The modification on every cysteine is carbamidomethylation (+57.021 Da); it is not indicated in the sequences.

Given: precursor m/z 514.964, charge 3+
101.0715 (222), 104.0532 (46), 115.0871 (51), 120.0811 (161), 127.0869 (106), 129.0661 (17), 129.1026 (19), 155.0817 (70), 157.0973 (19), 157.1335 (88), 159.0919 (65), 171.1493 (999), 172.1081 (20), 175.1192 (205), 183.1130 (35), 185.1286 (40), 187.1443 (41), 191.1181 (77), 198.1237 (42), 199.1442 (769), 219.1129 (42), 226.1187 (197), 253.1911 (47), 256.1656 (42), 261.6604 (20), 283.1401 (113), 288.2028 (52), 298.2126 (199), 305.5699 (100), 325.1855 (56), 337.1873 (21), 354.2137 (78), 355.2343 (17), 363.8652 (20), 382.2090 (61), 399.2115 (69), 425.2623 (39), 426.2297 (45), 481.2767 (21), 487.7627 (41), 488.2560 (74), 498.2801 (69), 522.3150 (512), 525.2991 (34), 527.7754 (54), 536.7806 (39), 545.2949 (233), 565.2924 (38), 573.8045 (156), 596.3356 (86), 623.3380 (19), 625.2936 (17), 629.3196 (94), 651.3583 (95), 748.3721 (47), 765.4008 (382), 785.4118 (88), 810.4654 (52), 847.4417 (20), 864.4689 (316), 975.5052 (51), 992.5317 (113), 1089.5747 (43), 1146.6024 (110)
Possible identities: {"VVVVGPQVNEPHIR": 0.99}
Formula: C69H115N21O19; Backbone bonds with an ion: 12 of 13; Source protein: Collagen alpha-1(VI) chain (Col6a1, Q04857); Precursor neutral mass: 1541.870 Da
Fragment matches:
101.0715 → immonium Q
127.0869 → int. GP-CO
129.1026 → int. VG-CO
155.0817 → int. GP
157.0973 → int. VG
171.1493 → a2
175.1192 → y1
198.1237 → int. PQ-CO
199.1442 → b2
226.1187 → int. PQ
256.1656 → int. VVG
261.6604 → y4++
283.1401 → int. GPQ
288.2028 → y2
298.2126 → b3
325.1855 → int. PQV
355.2343 → int. VVVG
382.2090 → int. VGPQ
425.2623 → y3
487.7627 → y8-H2O++
488.2560 → y8-NH3++
522.3150 → y4
536.7806 → y9-NH3++
545.2949 → y9++
565.2924 → y10-NH3++
573.8045 → y10++
623.3380 → y11++
651.3583 → y5
748.3721 → y6-NH3
765.4008 → y6
847.4417 → y7-NH3
864.4689 → y7
975.5052 → y8-NH3
992.5317 → y8
1089.5747 → y9
1146.6024 → y10

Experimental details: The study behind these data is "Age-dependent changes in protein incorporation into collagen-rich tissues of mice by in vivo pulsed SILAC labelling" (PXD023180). This sample is of Mus musculus origin. Recorded for this sample: treatment: pulsed SILAC heavy lysine diet. Cleavage enzyme: trypsin. The data were collected using HCD fragmentation.